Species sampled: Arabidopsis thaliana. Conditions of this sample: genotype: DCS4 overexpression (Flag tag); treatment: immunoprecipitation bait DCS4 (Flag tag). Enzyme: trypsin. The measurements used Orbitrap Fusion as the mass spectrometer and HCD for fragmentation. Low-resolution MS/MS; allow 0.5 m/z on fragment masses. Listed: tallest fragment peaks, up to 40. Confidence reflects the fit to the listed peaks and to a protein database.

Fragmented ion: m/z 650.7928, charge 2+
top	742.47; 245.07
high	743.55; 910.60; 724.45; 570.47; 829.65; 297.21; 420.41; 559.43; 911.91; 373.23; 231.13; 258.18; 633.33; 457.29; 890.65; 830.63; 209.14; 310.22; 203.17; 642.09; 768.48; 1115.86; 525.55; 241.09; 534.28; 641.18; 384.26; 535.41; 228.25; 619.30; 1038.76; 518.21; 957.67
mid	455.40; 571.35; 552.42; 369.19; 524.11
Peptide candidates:
1. AHTFLGDPAQED (0.99)
PTMs: none
Molecular formula: C56H81N15O21
Calculated monoisotopic mass: 1299.5731 Da
Explained intensity: 46%
Cleavages seen: 8 of 11
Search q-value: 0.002
Specificity: one end was not made by the enzyme
Assignments: 559.43 y5, 209.14 b2 +AH, 310.22 b3 +T, 457.29 b4 +F, 570.47 b5 +L, 742.47 b7 +GD, 420.41 b8++ +P, 910.60 b9 +A, 1038.76 b10 +Q, 373.23 y3-H2O, 552.42 b5-H2O, 724.45 b7-H2O, 642.09 parent-H2O++, 571.35 b5 13C, 743.55 b7 13C